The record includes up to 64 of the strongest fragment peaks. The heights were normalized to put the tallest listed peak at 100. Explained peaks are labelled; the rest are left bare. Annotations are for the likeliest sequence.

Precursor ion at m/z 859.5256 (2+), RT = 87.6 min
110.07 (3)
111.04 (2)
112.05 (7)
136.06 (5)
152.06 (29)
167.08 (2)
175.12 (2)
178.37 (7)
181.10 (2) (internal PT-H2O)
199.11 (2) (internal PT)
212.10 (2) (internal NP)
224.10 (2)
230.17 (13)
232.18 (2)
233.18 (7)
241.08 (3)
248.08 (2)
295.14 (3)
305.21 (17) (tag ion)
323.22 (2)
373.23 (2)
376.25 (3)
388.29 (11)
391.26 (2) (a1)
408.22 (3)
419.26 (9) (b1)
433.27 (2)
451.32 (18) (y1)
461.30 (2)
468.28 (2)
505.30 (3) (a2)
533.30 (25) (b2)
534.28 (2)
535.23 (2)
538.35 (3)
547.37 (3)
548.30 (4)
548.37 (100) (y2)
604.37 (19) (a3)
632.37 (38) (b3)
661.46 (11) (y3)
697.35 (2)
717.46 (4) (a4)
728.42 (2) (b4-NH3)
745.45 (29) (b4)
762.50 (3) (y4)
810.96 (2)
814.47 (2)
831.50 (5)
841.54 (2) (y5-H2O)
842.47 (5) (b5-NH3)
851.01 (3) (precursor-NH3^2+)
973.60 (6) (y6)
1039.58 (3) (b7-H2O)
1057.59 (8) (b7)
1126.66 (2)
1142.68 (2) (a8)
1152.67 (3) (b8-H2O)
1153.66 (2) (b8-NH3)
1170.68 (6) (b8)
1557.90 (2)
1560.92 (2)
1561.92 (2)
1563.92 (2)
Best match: (+304.21)-NNVINPTLPK(+304.21)
Confidence in the match: confident
Mods: a TMTpro tag on the N-terminus and a TMTpro tag on K10 | Chemical formula: C65[13C]14H134N16[15N]4O21 | Precursor mass error: -1.0 ppm | Intensity explained: 68% | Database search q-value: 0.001 | Species: Mus musculus | Observed mass: 1717.037 Da

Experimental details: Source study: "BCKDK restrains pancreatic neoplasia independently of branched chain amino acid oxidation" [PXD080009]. The sample originates from Mus musculus. Sample details: material: pancreas tissue; extract: phosphopeptide enrichment (Fe-NTA). The enzyme used for digestion was trypsin. How were the spectra acquired? On Orbitrap Fusion Lumos, using HCD.